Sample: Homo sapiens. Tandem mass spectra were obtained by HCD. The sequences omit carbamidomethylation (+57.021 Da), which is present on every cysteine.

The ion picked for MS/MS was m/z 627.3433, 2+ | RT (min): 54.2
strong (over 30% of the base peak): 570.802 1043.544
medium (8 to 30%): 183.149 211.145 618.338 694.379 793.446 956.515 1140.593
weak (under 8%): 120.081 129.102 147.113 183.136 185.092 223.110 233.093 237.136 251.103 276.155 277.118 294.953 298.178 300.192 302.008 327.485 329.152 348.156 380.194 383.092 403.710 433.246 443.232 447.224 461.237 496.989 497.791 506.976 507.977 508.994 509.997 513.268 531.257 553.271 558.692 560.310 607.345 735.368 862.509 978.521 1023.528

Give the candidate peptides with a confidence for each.
LPSYVSAFIEK
How sure: 99%

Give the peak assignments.
- 147.113: y1
- 276.155: y2
- 607.345: y5
- 694.379: y6
- 793.446: y7
- 956.515: y8
- 1043.544: y9
- 1140.593: y10
- 570.802: y10++
- 211.145: b2
- 298.178: b3
- 461.237: b4
- 560.310: b5
- 978.521: b9
- 129.102: y1-H2O
- 513.268: y9-H2O++
- 443.232: b4-H2O
- 183.149: a2
- 433.246: a4
- 618.338: precursor-H2O++
- 185.092: int PS
- 223.110: int SY-CO
- 233.093: int SY-H2O
- 251.103: int SY
- 348.156: int PSY
- 447.224: int PSYV
- 120.081: imm F

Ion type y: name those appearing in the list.
y1, y2, y5, y6, y7, y8, y9 and y10.

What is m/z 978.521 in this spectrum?
The peak at m/z 978.521 belongs to b9, i.e. the first 9 residues (LPSYVSAFI), charge 1+.

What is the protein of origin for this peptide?
RAD50-interacting protein 1 (RINT1, Q6NUQ1), residues 52 to 62.

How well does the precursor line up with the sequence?
Error in ppm: +1.4 (calculated m/z 627.3424).